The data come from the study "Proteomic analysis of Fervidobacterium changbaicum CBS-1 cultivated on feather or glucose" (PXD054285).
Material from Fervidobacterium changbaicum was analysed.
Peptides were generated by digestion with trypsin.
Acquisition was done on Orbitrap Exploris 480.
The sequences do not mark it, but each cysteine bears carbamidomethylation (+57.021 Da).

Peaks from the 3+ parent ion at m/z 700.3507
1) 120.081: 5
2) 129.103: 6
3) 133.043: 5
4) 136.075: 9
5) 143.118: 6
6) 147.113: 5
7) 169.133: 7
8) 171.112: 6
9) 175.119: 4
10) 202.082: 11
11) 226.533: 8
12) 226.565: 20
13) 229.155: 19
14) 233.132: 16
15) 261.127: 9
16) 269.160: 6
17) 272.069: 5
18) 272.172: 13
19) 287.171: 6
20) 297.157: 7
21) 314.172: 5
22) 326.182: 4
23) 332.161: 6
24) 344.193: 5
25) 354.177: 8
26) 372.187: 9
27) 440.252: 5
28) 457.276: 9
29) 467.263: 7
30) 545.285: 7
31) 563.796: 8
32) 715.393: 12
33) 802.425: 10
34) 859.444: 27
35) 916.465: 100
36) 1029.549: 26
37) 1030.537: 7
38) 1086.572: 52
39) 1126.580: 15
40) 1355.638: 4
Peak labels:
120.081: immonium F
129.103: y1-H2O
136.075: immonium Y
147.113: y1
229.155: y2-NH3
233.132: a2
261.127: b2
332.161: b3
563.796: y9²⁺
1126.580: y9
1355.638: y11
Putative IDs:
#1 M[Oxidation]LAELAVNDPESFKEYVK	0.90
Formula: C94H147N21O31S
Theoretical neutral mass: 2098.0293 Da
Error: +0.5 ppm
Bonds covered: 5 of 17
Protein: Large ribosomal subunit protein bL20 (rplT, A0AAE5XDI4)
Residues: 93-110
Neutral mass: 2098.030 Da
Order not shown by the fragments: M1-L2, E4-V7, N8-D9, P10-V17